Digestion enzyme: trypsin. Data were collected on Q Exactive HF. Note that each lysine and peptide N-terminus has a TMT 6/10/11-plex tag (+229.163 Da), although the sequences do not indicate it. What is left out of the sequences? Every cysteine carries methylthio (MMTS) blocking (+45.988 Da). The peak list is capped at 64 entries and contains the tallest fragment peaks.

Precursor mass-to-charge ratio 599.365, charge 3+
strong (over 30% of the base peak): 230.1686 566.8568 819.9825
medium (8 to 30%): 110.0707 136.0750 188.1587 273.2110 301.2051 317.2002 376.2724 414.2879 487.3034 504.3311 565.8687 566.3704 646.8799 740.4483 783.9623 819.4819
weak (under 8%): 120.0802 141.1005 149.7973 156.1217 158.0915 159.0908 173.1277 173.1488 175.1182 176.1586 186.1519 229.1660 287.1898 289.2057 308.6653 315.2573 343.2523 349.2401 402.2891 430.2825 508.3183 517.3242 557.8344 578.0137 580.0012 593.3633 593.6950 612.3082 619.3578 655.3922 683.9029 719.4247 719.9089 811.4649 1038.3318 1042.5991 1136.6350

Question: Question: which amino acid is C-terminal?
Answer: K (lysine).

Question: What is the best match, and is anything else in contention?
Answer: SLGLYGKDQK [0.99]

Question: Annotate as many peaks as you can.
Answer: 376.2724 is y1, 504.3311 is y2, 619.3578 is y3, 517.3242 is y5^2, 655.3922 is y7^2, 683.9029 is y8^2, 740.4483 is y9^2, 317.2002 is b1, 430.2825 is b2, 487.3034 is b3, 646.8799 is b8^2, 508.3183 is y5-H2O^2, 289.2057 is a1, 402.2891 is a2, 593.3633 is parent-H2O^3, 136.0750 is imm. Y, 230.1686 is tag ion, 593.6950 is parent-H2O^3 M+1

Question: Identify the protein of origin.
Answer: Glutathione S-transferase P (Gstp1, P04906, Rattus norvegicus), residues 76 to 85 (shared; other genes: 1).